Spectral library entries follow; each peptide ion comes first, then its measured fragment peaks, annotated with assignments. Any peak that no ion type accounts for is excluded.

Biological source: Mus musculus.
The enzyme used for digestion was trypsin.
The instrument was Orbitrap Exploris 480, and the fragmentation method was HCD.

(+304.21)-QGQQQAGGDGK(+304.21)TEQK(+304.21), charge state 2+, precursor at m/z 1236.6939
(305.22, 259) [tag ion]
(405.28, 117) [a1]
(433.28, 579) [b1]
(451.32, 298) [y1]
(490.30, 194) [b2]
(579.38, 224) [y2]
(590.36, 163) [a3]
(618.36, 440) [b3]
(708.42, 155) [y3]
(718.42, 184) [a4]
(746.41, 460) [b4]
(809.47, 270) [y4]
(874.47, 733) [b5]
(917.52, 115) [a6]
(945.51, 251) [b6]
(1002.53, 160) [b7]
(1020.56, 167) [y14²⁺]
(1174.58, 773) [b9]
(1227.69, 230) [precursor-H2O²⁺]
(1228.18, 401) [precursor-NH3²⁺]
(1241.78, 136) [y5]
(1298.80, 999) [y6]
(1470.85, 205) [y8]
(1527.87, 319) [y9]
(1598.91, 214) [y10]
(2040.09, 107) [y14]
(2041.10, 178) [y14 isotope]
Probability: 0.99

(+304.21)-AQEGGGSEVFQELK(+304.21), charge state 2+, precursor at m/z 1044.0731
(120.08, 178) [F immonium]
(276.14, 67) [int FQ]
(305.22, 470) [tag ion]
(348.26, 127) [a1]
(376.25, 510) [b1]
(451.32, 999) [y1]
(504.31, 425) [b2]
(564.41, 485) [y2]
(605.36, 167) [a3]
(633.36, 316) [b3]
(675.44, 71) [y3-H2O]
(690.38, 125) [b4]
(693.45, 325) [y3]
(747.40, 150) [b5]
(804.42, 183) [b6]
(821.51, 290) [y4]
(863.46, 100) [a7]
(891.45, 161) [b7]
(968.58, 453) [y5]
(992.50, 138) [a8]
(1002.49, 80) [b8-H2O]
(1020.50, 520) [b8]
(1035.07, 128) [precursor-H2O²⁺]
(1067.65, 114) [y6]
(1091.57, 117) [a9]
(1119.57, 542) [b9]
(1266.63, 234) [b10]
(1340.74, 85) [y9]
(1394.70, 146) [b11]
(1454.79, 193) [y11]
(1523.74, 289) [b12]
(1583.83, 83) [y12]
(1636.83, 104) [b13]
(1637.82, 116) [b13 isotope]
(1711.88, 70) [y13]
Probability: 0.99

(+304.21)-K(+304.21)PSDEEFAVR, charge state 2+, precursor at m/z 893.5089
(175.12, 405) [y1]
(305.22, 146) [tag ion]
(492.30, 307) [y4]
(558.21, 45) [int PSDEE]
(621.34, 248) [y5]
(647.86, 89) [b6²⁺]
(709.52, 135) [a1]
(721.40, 96) [b7²⁺]
(732.37, 68) [y6-H2O]
(737.52, 417) [b1]
(750.38, 999) [y6]
(756.92, 99) [b8²⁺]
(806.45, 64) [b9²⁺]
(885.00, 136) [precursor-NH3²⁺]
(1031.49, 47) [y9-H2O]
(1036.63, 206) [b4]
(1049.49, 749) [y9]
(1294.72, 52) [b6]
Probability: 0.99